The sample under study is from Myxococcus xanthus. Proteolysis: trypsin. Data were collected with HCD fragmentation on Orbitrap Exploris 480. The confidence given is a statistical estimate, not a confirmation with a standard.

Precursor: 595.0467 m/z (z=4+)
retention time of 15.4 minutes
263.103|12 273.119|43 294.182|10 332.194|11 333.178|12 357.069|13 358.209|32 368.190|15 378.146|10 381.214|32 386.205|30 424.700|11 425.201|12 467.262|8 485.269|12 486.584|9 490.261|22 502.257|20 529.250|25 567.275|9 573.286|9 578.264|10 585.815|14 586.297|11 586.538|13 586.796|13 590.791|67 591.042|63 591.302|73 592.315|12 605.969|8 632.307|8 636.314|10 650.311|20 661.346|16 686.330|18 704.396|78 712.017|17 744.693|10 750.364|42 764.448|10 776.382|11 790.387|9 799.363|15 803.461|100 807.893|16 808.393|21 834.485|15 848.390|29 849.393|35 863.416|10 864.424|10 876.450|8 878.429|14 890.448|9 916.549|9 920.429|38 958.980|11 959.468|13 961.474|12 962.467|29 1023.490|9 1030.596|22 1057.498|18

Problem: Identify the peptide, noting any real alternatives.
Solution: KDFATSIDKNTVHGSDSLENAK (99%)

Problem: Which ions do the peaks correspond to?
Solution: 332.19 y3, 486.58 b13 3+, 529.25 y10 2+, 590.79 precursor-NH3 4+, 591.04 precursor-NH3 4+ isotope, 632.31 b6-H2O, 650.31 b6, 661.35 y6, 686.33 y13 2+, 712.02 y20 3+, 750.36 y14 2+, 776.38 y7, 799.36 y15-NH3 2+, 807.89 y15 2+, 808.39 y15 2+ isotope, 863.42 y8, 864.42 y16 2+, 878.43 b8, 920.43 y9, 958.98 b18 2+, 1023.49 b19 2+, 1057.50 y10

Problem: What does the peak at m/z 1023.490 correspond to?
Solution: The signal at m/z 1023.490 corresponds to b19 2+, namely the first 19 residues (KDFATSIDKNTVHGSDSLE), charge 2+.

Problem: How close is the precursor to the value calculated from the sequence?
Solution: The calculated value is m/z 595.0462, and the resulting error is +0.8 ppm.